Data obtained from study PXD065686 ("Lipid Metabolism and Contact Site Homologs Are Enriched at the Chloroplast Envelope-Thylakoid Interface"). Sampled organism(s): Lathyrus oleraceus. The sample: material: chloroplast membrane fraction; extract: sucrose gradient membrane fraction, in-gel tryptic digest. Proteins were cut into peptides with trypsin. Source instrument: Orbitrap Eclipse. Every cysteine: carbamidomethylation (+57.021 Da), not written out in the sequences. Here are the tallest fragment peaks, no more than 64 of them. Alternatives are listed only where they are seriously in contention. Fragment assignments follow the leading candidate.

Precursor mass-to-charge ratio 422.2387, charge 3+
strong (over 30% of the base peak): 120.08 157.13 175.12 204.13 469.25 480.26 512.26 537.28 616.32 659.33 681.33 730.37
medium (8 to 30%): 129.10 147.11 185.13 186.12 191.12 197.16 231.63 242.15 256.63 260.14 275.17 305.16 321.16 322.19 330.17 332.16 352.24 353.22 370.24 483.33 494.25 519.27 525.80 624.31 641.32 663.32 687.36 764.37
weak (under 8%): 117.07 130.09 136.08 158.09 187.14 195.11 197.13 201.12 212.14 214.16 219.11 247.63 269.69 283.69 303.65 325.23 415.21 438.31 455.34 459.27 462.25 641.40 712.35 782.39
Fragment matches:
  175.12 y1
  322.19 y2
  480.26 y4
  537.28 y5
  624.31 y6
  681.33 y7
  782.39 y8
  370.24 b3
  483.33 b4
  641.40 b6
  158.09 y1-NH3
  305.16 y2-NH3
  462.25 y4-H2O
  231.63 y4-H2O²⁺
  519.27 y5-H2O
  260.14 y5-H2O²⁺
  303.65 y6-H2O²⁺
  663.32 y7-H2O
  332.16 y7-H2O²⁺
  764.37 y8-H2O
  352.24 b3-H2O
  353.22 b3-NH3
  283.69 b5-H2O²⁺
  455.34 a4
  214.16 internal-IQ-CO
  242.15 internal-IQ
  120.08 immonium F
Top candidate: KIQLTGSGGTFR 99%
Modified residues: none
Formula: C55H93N17O17
Monoisotopic mass: 1263.6935 Da
Error: +0.6 ppm
Matched intensity: 45%
Bond coverage: 8 of 11
Protein match: 1-deoxy-D-xylulose-5-phosphate reductoisomerase (KIW84_046107, A0A9D4XM75)
Residues: 244-255
Protein's organism: Pisum sativum
Order not fixed by the main ion series: K1-Q3, G9-T10